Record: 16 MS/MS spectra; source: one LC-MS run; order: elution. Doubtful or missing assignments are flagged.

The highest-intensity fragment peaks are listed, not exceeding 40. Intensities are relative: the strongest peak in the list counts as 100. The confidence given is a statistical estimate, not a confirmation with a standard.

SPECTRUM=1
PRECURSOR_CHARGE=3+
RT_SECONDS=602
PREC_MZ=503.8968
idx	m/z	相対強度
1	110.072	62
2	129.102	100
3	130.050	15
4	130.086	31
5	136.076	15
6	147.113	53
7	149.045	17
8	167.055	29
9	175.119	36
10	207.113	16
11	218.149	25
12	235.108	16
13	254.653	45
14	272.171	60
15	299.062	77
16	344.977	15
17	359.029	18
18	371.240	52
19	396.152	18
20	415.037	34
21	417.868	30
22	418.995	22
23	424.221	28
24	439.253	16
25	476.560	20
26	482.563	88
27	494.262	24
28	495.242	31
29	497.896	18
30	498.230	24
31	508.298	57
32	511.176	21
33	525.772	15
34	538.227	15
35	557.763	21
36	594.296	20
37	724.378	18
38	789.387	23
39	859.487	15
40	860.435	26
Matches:
#1 EELEAEFREDDK (prob. 50%)
#2 EESKDKEAGSEDGK as its M+1 isotope (prob. 10%)
Annotated peaks, taking the likeliest candidate:
y1-H2O	129.102
y1-NH3	130.086
y1	147.113
y10+++	417.868
parent-H2O+++	497.896
parent-H2O+++ iso1	498.230

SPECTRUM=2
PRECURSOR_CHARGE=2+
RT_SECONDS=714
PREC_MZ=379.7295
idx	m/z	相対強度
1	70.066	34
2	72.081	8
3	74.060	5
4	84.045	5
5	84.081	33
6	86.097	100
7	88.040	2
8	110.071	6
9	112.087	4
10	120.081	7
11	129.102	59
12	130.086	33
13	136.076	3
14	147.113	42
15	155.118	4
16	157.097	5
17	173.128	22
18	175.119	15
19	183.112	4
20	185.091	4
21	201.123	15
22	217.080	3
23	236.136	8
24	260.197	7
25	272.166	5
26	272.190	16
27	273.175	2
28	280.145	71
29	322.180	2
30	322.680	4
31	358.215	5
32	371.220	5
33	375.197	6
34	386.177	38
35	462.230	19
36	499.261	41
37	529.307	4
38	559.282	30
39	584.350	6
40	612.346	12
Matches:
#1 RGDGLLK (prob. 30%)
Annotated peaks:
immonium K-NH3	84.081
immonium L/I	86.097
immonium D	88.040
immonium R-NH3	112.087
y1-H2O	129.102
y1-NH3	130.086
y1	147.113
y2	260.197
parent-NH3++	371.220
b4	386.177
b5	499.261
a6	584.350
b6	612.346

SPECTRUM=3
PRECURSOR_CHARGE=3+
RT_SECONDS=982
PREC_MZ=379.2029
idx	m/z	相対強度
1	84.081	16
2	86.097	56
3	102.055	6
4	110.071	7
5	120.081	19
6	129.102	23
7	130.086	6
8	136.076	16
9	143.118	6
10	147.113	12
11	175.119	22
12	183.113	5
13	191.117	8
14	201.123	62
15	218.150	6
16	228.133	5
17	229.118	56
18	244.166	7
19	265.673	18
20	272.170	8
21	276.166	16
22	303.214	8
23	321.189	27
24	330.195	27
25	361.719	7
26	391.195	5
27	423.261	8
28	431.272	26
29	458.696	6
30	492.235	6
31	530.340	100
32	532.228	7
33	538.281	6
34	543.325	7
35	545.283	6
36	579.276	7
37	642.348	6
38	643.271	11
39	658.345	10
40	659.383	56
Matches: unknown

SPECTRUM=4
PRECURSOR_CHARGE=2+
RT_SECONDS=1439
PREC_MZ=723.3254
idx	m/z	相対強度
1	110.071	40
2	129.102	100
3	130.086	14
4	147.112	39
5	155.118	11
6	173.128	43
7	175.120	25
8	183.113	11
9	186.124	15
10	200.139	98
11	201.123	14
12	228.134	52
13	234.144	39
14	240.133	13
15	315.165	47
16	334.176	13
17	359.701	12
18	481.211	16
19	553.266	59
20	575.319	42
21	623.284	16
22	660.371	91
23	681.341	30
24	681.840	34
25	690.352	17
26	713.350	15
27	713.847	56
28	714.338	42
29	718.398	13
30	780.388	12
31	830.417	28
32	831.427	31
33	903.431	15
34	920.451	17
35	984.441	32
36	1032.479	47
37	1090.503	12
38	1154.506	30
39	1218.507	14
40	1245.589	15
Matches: no confident match

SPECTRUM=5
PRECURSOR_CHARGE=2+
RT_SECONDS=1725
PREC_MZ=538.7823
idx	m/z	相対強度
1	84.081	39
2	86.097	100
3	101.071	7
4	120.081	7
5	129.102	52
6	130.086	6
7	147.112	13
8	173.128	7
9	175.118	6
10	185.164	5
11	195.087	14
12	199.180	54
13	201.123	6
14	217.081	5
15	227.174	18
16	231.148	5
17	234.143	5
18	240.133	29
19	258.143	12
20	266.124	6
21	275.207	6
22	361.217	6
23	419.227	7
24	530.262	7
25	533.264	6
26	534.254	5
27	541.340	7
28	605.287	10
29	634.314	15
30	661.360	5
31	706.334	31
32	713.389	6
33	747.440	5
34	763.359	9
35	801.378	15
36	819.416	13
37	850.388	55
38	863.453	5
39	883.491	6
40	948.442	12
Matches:
#1 LLSETGDSVR (prob. 95%)
Annotated peaks:
immonium L/I	86.097
LS-CO internal	173.128
y1	175.118
a2	199.180
LS internal	201.123
SE internal	217.081
b2	227.174
y3	361.217
parent-NH3++	530.262
y5	533.264
y6	634.314
y7	763.359
y8	850.388
Looks chimeric with: GSLLTADSNAK/2 at m/z 538.78, with y1 147.112, b3 258.143, y4 419.227, y5 534.254, y6 605.287, y7 706.334, y8 819.416

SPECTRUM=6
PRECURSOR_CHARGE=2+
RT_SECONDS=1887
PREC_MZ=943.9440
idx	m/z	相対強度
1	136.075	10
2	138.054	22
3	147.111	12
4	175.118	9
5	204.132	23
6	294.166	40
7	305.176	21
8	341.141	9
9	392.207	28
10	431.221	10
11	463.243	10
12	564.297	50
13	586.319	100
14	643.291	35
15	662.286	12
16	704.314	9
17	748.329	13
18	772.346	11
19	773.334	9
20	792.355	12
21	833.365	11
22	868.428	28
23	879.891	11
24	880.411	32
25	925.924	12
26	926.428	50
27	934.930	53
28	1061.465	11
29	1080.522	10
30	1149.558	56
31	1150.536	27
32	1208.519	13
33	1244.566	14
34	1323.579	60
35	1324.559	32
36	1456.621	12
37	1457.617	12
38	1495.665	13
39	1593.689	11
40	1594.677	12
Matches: no reliable match

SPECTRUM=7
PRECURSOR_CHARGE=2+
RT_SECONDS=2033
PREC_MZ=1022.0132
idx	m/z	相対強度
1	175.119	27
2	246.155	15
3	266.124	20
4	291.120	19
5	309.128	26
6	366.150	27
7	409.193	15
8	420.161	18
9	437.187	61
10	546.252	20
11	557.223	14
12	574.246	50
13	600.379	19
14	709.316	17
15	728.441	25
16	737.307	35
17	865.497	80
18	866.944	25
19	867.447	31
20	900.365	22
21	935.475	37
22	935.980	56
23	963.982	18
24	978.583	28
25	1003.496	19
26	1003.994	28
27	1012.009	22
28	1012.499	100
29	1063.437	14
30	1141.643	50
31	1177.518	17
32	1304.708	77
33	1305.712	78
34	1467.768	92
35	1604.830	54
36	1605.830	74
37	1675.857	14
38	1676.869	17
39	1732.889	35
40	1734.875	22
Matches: unknown
Several fragments fit a peptide of similar m/z: NGHGAHYYYIHQQLLAR/2 at m/z 1021.01, with y1 175.119, y2 246.155, b4 366.150, b5 437.187, b6 574.246, y5 600.379, y6 728.441, b7 737.307, y7 865.497, y8 978.583, b9 1063.437, y9 1141.643, y10 1304.708, y11 1467.768, y12 1604.830, y14 1732.889

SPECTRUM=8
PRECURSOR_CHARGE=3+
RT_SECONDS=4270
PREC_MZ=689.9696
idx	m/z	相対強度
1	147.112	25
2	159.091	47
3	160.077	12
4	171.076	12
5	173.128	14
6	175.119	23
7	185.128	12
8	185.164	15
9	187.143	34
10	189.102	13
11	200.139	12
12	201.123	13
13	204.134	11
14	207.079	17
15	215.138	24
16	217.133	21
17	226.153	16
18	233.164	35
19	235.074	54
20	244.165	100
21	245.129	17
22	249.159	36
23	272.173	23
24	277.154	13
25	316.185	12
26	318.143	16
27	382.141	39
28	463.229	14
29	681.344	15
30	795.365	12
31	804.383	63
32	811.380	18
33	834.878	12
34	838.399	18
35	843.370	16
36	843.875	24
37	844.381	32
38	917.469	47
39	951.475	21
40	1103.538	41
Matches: unassigned

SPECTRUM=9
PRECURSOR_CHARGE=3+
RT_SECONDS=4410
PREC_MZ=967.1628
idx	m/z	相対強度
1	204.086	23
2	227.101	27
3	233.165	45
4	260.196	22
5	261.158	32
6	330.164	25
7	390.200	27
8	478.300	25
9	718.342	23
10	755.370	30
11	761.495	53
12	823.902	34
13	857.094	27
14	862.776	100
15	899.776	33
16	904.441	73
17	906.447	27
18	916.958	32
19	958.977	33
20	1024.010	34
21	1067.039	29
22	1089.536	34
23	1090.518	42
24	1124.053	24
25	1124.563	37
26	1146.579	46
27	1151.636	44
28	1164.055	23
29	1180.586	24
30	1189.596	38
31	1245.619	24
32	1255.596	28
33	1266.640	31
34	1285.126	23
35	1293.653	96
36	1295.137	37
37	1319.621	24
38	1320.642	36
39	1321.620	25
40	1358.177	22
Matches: none found

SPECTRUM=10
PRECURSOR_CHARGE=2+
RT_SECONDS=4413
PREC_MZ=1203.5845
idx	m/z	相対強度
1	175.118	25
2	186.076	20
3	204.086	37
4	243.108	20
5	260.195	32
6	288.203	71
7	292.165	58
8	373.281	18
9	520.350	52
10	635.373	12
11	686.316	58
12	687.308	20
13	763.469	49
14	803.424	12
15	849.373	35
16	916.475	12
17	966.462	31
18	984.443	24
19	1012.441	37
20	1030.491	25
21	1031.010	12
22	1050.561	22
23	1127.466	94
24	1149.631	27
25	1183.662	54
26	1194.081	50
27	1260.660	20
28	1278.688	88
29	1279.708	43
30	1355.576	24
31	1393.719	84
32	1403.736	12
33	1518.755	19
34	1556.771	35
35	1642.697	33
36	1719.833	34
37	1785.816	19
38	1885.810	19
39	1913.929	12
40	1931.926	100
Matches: unassigned

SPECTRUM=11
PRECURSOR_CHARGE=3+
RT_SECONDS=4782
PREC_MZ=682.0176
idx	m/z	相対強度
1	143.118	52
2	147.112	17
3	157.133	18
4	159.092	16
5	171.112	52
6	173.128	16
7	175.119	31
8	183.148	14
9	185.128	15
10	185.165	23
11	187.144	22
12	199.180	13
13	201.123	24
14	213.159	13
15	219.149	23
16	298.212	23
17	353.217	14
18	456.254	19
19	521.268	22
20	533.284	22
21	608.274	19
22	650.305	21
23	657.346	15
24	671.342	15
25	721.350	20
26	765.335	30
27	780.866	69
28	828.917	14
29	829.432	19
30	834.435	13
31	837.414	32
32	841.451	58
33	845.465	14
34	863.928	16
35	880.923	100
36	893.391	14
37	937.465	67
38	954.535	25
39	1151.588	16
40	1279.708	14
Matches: not identified
Several fragments fit a peptide of similar m/z: LAILLGLSQPPSR/2 at m/z 682.92, with y1 175.119, b2 185.128, b3 298.212, y4 456.254, y6 671.342, y8 841.451, y9 954.535

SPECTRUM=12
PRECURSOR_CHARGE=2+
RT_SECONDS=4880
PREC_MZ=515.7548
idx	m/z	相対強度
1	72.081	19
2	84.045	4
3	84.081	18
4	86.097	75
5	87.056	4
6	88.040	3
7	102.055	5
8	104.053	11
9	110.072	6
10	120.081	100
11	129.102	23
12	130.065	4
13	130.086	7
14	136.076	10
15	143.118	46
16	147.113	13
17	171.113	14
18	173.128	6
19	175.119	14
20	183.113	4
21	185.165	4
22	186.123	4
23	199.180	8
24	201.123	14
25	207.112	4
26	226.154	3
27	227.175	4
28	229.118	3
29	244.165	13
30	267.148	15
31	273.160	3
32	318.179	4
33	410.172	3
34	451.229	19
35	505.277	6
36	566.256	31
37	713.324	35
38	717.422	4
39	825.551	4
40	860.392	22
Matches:
#1 TVEDDNIPK (prob. 55%)
Annotated peaks:
immonium V	72.081
immonium E-H2O	84.045
immonium K-NH3	84.081
immonium L/I	86.097
immonium N	87.056
immonium D	88.040
immonium E	102.055
y1-H2O	129.102
y1-NH3	130.086
y1	147.113
a2	173.128
b2-H2O	183.113
b2	201.123
y2-H2O	226.154
y2	244.165

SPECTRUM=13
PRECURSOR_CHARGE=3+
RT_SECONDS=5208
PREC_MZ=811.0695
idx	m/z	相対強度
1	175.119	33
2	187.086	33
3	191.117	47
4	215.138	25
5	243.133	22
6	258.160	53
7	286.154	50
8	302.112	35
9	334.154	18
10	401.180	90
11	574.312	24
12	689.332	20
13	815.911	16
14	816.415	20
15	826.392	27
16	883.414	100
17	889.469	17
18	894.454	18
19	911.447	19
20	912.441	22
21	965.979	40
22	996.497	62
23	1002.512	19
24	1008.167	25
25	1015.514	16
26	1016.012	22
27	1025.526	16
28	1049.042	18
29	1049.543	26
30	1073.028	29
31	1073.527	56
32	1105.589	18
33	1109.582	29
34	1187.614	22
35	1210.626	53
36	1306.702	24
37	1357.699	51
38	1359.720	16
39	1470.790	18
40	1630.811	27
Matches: unassigned

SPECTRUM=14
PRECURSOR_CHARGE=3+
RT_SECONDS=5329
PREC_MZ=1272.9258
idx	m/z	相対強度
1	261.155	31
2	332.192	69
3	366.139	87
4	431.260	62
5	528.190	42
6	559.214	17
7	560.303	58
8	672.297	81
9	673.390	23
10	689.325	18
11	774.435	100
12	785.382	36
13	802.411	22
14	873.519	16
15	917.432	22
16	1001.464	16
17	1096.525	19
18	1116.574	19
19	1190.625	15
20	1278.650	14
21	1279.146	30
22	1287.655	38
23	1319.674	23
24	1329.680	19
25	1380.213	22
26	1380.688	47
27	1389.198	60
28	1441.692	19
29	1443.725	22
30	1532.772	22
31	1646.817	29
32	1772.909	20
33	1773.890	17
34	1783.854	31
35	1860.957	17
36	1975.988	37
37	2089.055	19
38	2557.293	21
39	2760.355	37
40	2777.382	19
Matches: unassigned

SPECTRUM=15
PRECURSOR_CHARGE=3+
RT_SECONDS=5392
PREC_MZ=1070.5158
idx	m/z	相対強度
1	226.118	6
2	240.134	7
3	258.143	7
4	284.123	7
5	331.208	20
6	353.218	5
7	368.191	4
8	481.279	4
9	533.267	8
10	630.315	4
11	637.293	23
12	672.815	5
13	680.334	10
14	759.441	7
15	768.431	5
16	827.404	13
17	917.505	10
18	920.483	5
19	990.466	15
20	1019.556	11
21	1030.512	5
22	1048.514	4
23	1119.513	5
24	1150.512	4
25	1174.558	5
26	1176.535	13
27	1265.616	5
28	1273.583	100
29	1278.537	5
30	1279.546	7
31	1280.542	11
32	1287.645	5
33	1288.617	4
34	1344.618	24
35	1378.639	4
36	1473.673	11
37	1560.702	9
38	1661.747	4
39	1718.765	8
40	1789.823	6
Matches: no confident match
Several fragments fit a peptide of similar m/z: GLSIGASTVMMGSLLAGTSEAPGEYFFSDGVR/3 at m/z 1069.85, with b3 258.143, y3 331.208, y5 533.267, y6 680.334, y7 827.404, y8 990.466, b11 1048.514, y9 1119.513, y10 1176.535, y11 1273.583, y12 1344.618, y13 1473.673, y14 1560.702, y15 1661.747, y16 1718.765

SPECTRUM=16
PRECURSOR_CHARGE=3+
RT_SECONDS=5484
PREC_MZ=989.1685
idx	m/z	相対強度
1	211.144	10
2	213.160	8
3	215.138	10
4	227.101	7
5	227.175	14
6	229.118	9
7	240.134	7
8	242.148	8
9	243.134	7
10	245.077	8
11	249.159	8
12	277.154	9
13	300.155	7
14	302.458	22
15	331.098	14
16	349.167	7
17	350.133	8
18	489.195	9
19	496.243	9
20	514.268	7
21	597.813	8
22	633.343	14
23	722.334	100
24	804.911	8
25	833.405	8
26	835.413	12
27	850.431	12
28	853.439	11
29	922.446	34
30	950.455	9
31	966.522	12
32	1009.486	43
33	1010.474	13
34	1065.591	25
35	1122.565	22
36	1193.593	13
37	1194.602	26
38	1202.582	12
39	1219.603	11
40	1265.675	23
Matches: none found
Several fragments fit a peptide of similar m/z: KGYEVLYLVEAVDEYALSSIPEFDSK/3 at m/z 988.83, with y4 496.243, y6 722.334, y8 922.446, y9 1009.486, b9 1065.591, y10 1122.565, b11 1265.675

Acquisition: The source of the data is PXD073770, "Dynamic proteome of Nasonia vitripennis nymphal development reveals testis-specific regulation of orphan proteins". This sample is of Nasonia vitripennis origin. Proteins were digested with trypsin. Instrument: Q Exactive HF.